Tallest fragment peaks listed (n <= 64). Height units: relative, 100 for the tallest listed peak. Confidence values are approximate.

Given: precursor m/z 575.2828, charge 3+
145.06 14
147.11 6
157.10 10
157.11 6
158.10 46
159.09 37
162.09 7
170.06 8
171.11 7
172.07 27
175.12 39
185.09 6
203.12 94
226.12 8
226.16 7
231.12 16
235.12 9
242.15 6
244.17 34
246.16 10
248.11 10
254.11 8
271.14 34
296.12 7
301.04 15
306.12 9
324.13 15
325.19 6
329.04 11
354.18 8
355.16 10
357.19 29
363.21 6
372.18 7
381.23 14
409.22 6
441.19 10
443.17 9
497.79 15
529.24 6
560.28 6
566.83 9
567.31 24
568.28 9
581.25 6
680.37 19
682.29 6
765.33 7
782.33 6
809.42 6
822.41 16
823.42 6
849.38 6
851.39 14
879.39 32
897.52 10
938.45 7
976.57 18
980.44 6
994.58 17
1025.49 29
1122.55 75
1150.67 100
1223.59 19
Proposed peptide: MVNGVTPSEELGEHPK [99%]
PTMs: none
Theoretical neutral mass: 1722.8247 Da
Precursor mass error: +1.1 ppm
Bond coverage: 10 of 15
From protein: Histone-lysine N-methyltransferase 2D (KMT2D, O14686)
Protein positions: 4638-4653
Species: Homo sapiens
Observed mass: 1722.827 Da
Fragment matches:
a2 203.12
y10 1122.55
internal-VNG 271.14
y2 244.17
y9 1025.49
y6 680.37
y11 1223.59
b2 231.12
internal-GEH 324.13
y3 381.23
internal-GEH-H2O 306.12
y8 938.45
y2-H2O 226.16
y1 147.11
y7 809.42
y3-H2O 363.21

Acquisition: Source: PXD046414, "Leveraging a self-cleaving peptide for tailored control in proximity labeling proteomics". Species sampled: Homo sapiens. Sample details: material: cells; extract: streptavidin pull-down of biotinylated proteins. Protein cleavage by trypsin. Mass spectrometer used: Q Exactive HF. Note that fragments of known charge are reported as if singly charged.